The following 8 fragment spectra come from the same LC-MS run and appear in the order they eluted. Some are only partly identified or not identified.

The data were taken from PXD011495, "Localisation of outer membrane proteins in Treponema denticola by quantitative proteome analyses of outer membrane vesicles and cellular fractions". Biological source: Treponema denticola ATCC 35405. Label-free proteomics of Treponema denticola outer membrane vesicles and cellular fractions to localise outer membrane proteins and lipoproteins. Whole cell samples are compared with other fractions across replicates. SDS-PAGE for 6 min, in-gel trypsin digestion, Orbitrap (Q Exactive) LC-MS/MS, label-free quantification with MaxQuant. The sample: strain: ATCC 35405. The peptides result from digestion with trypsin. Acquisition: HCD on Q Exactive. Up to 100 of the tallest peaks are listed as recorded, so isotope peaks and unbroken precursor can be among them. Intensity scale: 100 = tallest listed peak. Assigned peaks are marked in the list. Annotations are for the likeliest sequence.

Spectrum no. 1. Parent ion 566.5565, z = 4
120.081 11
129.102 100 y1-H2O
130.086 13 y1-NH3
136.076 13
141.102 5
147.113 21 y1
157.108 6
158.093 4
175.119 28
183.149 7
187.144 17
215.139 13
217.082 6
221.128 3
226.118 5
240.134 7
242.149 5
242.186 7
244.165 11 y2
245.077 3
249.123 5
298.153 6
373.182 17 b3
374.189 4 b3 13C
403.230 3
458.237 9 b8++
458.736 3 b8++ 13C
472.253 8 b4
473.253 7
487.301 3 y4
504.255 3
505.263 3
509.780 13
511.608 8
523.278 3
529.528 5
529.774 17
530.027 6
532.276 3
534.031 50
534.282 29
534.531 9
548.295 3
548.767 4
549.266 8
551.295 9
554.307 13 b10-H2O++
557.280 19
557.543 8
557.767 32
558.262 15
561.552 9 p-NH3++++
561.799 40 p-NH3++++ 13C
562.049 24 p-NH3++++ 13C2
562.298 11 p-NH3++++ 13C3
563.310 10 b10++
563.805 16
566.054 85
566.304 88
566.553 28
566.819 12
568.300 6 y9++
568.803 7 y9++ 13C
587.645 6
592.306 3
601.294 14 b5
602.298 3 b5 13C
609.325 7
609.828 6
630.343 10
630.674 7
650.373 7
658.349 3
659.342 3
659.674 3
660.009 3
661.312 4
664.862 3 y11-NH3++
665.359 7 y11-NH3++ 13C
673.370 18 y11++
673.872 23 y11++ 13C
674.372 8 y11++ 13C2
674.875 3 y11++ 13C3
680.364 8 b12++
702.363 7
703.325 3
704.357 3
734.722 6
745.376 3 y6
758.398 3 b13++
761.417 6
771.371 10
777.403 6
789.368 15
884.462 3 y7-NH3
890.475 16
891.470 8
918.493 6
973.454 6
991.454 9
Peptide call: RTDVETGRPLPHREESRPK isolated at M+3 - high, 99%
Explained intensity: 34% | Backbone bonds with an ion: 10 of 18 | Taxon: Treponema denticola | Measured neutral mass: 2262.197 Da (M+3 peak)

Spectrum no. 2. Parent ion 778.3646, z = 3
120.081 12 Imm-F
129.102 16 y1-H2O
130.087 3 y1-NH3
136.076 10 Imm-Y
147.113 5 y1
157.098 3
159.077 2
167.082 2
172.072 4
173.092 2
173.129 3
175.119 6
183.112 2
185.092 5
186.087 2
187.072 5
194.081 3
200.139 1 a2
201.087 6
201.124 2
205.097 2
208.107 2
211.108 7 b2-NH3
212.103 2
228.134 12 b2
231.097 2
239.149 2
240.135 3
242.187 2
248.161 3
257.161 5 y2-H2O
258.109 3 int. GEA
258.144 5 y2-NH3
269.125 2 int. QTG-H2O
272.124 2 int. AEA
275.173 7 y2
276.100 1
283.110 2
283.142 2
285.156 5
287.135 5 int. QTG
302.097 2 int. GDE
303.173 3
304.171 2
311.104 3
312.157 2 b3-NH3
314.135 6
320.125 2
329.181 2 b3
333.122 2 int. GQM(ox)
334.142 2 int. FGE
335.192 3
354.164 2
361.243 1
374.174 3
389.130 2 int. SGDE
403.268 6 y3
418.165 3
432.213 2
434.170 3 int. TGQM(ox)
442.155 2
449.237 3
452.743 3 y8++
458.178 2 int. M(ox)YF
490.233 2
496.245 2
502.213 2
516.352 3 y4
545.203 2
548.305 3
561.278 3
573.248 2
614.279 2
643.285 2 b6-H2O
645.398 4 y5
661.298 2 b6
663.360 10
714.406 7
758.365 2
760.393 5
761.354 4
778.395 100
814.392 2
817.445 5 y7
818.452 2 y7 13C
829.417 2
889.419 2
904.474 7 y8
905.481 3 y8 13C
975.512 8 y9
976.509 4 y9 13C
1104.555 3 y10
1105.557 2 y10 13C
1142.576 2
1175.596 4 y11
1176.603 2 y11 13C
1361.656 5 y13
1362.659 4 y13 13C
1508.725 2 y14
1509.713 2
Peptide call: VQTGQM(ox)YFGEAEASGDELKQK isolated at M+1 - high, 99%
Explained intensity: 41% | Backbone bonds with an ion: 15 of 20 | Taxon: Treponema denticola | Measured neutral mass: 2332.072 Da (M+1 peak)

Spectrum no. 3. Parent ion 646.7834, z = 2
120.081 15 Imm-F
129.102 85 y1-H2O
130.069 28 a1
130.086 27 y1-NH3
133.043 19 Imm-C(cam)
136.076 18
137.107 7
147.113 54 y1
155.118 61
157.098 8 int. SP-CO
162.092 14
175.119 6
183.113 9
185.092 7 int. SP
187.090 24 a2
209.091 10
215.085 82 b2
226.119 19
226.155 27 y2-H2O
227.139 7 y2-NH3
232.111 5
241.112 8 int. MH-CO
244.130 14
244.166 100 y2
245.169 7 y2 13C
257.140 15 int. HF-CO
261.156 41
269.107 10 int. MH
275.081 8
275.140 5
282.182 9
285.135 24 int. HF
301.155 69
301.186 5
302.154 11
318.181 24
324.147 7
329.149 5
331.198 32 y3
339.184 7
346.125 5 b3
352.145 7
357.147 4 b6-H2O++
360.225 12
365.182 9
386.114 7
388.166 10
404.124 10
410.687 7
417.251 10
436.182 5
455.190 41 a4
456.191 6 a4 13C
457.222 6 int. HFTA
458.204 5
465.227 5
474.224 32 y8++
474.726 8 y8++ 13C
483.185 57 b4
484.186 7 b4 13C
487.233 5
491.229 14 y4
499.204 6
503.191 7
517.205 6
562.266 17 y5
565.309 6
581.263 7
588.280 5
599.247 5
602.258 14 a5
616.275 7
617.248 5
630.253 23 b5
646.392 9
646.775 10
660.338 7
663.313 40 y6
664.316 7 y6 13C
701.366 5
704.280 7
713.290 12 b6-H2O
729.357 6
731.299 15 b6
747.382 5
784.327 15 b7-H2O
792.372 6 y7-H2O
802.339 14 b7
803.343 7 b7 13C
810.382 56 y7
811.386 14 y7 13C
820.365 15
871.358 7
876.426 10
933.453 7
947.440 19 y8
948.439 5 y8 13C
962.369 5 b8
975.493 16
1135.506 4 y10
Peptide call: (+26)-MGMHFTAC(cam)SPK - fairly high, 90%
Mass error: +0.8 ppm | Explained intensity: 63% | Backbone bonds with an ion: 10 of 10 | Taxon: Treponema denticola | Measured neutral mass: 1291.552 Da

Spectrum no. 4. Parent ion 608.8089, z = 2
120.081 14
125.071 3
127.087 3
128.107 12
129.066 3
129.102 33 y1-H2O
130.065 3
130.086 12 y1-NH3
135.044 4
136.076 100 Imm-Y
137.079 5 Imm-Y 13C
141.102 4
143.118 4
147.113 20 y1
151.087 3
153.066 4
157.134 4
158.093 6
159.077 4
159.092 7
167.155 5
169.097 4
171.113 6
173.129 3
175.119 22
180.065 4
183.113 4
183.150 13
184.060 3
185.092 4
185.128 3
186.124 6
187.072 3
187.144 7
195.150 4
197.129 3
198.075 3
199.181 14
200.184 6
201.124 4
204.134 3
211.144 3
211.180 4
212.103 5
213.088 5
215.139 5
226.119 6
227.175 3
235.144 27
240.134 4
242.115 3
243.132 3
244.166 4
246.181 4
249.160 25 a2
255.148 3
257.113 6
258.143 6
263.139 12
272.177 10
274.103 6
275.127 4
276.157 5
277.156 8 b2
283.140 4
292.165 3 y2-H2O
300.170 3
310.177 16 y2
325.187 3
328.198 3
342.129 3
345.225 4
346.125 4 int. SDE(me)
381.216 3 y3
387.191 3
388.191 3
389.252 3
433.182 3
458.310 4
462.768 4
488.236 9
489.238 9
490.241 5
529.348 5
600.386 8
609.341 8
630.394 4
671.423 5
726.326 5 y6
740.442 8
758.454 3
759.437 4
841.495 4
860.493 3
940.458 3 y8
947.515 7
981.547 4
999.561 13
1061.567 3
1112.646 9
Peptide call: YLTLSDE(me)AYK - medium, 75%
Measured neutral mass: 1215.603 Da

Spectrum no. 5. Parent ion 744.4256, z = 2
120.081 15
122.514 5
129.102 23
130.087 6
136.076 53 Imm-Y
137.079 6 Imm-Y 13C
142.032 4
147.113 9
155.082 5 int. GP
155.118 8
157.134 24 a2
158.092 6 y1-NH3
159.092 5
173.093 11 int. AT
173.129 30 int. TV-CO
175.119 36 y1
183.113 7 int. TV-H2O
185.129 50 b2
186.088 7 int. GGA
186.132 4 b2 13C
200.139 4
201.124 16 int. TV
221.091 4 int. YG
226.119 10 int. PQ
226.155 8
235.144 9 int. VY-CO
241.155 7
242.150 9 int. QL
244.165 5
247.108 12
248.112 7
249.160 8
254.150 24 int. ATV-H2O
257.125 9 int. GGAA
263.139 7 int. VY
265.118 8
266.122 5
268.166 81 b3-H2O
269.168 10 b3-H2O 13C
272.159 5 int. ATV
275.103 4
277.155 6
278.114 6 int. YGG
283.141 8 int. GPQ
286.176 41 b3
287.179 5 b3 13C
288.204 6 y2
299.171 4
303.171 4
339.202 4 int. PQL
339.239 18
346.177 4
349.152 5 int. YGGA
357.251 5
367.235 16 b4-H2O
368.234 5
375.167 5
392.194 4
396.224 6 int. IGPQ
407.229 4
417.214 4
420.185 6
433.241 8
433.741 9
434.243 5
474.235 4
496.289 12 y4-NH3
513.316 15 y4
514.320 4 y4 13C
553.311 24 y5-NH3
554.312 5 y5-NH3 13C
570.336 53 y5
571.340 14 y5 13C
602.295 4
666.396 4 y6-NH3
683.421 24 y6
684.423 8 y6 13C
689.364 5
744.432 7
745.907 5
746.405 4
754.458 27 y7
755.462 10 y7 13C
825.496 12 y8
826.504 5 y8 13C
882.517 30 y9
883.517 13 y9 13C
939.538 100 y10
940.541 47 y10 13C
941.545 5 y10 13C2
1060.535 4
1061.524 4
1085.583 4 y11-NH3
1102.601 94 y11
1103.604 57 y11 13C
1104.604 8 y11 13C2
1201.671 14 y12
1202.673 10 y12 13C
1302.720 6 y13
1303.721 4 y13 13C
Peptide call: IATVYGGAAIGPQLR isolated at M+1 - high, 99%
Explained intensity: 81% | Backbone bonds with an ion: 12 of 14 | Taxon: Treponema denticola | Measured neutral mass: 1486.837 Da (M+1 peak)

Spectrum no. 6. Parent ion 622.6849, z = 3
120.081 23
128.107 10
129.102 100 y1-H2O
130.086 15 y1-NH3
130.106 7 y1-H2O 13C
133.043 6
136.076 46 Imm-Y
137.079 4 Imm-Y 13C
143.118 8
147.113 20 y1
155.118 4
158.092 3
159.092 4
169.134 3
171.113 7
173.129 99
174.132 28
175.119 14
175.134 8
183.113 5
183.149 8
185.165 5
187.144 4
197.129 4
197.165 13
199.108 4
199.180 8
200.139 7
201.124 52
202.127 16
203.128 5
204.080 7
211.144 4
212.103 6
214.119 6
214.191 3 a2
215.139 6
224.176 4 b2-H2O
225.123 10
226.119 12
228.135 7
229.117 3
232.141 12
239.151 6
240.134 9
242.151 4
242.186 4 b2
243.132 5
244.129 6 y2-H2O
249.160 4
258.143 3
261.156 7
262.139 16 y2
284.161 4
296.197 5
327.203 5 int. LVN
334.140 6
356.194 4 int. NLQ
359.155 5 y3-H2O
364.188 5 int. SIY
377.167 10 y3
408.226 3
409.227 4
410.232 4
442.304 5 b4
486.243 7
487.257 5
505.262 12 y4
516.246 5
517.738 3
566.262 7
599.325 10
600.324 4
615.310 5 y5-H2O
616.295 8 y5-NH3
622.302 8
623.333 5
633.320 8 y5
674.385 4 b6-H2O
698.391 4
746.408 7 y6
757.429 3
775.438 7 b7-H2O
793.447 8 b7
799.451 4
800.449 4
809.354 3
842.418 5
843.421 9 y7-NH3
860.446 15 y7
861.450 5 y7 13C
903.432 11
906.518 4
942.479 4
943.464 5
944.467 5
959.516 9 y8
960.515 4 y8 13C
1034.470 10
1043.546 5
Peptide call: KISIYSTLVNLQKDDK isolated at M+1 - high, 99%
Explained intensity: 37% | Backbone bonds with an ion: 11 of 15 | Taxon: Treponema denticola | Measured neutral mass: 1865.033 Da (M+1 peak)

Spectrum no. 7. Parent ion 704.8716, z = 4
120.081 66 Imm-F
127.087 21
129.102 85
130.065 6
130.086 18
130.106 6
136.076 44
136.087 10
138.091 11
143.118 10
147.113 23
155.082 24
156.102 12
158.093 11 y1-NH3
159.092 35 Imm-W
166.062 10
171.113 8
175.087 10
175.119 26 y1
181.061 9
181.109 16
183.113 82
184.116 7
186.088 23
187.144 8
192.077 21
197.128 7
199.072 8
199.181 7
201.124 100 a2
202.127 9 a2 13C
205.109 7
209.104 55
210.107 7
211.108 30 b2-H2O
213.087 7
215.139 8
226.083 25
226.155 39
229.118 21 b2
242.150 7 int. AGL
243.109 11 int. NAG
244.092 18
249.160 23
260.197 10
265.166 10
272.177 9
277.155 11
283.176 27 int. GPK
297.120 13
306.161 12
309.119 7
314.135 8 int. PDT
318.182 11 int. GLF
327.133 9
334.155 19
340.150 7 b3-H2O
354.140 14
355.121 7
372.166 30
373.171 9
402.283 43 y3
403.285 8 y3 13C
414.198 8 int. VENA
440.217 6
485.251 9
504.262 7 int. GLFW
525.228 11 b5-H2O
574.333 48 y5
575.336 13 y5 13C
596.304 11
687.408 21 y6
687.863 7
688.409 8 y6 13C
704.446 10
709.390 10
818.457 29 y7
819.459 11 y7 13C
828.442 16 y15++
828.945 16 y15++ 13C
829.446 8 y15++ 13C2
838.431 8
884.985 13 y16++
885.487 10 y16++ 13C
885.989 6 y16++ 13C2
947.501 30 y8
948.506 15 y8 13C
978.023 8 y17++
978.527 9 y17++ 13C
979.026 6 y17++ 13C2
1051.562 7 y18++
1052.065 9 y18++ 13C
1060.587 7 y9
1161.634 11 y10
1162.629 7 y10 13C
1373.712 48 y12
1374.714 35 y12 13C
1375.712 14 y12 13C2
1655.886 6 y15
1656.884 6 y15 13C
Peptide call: EVENAGLFWIGPKPDTIEMLGDKVR isolated at M+2 - high, 99%
Explained intensity: 49% | Backbone bonds with an ion: 14 of 24 | Taxon: Treponema denticola | Measured neutral mass: 2815.457 Da (M+2 peak)

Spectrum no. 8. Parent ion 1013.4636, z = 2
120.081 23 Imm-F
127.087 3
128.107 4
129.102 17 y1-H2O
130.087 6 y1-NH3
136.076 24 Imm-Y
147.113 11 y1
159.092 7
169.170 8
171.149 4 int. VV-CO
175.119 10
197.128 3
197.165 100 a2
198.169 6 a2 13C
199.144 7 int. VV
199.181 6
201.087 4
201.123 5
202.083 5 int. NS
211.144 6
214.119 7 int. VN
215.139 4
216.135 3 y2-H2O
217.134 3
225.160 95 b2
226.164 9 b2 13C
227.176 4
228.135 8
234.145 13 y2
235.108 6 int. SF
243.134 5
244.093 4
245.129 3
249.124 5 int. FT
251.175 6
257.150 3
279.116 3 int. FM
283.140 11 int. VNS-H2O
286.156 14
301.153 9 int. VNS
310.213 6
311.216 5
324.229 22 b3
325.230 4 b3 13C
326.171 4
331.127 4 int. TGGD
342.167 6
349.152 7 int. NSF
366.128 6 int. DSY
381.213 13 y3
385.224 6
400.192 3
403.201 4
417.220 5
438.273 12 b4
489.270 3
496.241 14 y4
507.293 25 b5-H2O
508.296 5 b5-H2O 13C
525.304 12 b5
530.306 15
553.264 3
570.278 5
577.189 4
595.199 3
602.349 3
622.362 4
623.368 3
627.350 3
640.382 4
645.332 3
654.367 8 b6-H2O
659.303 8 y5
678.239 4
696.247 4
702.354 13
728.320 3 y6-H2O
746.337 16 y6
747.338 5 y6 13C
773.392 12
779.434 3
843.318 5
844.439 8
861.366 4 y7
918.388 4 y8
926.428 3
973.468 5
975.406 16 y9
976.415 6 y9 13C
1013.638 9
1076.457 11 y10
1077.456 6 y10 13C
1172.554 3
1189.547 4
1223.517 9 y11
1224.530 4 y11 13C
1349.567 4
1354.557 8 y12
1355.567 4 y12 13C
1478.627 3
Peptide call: (+26)-VVVNSFMFTGGDSYDFSK - fairly high, 85%
Mass error: -3.1 ppm | Explained intensity: 68% | Backbone bonds with an ion: 16 of 17 | Taxon: Treponema denticola | Measured neutral mass: 2024.913 Da